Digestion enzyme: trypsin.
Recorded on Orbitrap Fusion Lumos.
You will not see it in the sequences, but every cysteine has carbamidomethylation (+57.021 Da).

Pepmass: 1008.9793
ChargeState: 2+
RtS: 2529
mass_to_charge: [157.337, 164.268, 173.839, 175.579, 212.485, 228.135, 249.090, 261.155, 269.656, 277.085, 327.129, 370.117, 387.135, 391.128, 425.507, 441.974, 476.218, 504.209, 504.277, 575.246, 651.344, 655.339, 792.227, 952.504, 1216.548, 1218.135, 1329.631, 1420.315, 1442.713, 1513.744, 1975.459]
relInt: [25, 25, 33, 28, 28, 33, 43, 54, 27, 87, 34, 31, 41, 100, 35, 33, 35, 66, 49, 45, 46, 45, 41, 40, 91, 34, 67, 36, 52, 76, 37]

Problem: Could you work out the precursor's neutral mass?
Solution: 2015.944 Da, obtained as 2 × (m/z − 1.00728).

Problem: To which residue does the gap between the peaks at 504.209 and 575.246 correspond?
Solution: With a residue mass of 71.037, alanine (A) matches the gap of 71.037.

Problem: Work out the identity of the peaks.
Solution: y2+ +NK (261.155), y4+ +KD (504.277), y5+ +F (651.344), y10+ (1216.548), y11+ +I (1329.631), y12+ +L (1442.713), y13+ +A (1513.744), b2+ +M(+15.99)E (277.085), b3+ +N (391.128), b4+ +L (504.209), b5+ +A (575.246), b3-CH4SO+ (327.129), a2+ (249.090), a4+ (476.218), int NL (228.135)

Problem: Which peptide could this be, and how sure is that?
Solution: M(+15.99)ENLALIDSFSEFKDNK
How sure: confident, 99%
Other possibilities: none

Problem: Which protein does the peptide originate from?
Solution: Transcription termination/antitermination protein NusA (nusA, A5FJF8), residues 1 to 17.

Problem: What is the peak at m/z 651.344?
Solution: The annotation at m/z 651.344 is y5+, which stands for the last 5 residues (FKDNK), charge 1+.

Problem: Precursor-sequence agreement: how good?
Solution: m/z (calc) = 1008.9828; error = -3.4 ppm.

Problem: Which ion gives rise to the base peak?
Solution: m/z 391.128 is due to b3+, that is, the first 3 residues (MEN), charge 1+.